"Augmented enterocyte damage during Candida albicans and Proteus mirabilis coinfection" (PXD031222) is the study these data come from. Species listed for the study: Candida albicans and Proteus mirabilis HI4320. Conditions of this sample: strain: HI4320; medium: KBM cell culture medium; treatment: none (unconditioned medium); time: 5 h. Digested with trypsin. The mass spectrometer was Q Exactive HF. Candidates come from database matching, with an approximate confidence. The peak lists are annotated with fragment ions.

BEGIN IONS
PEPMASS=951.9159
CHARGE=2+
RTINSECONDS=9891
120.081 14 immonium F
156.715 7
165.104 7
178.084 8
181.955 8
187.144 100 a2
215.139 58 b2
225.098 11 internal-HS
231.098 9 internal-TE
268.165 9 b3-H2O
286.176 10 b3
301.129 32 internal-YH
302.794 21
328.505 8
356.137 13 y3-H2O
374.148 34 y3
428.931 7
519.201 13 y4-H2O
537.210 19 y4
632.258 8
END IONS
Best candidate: TLATEMADEFSAVYHSM
ID confidence: 90%
Mods: none
Chemical formula: C82H123N19O29S2
Theoretical neutral mass: 1901.8176 Da
Precursor error: -0.2 ppm
Share of listed intensity explained: 81%
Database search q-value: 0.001
Precursor neutral mass: 1901.817 Da
Specificity: one end was not made by the enzyme
Order not shown by the fragments: T1-L2, T4-V13, H15-M17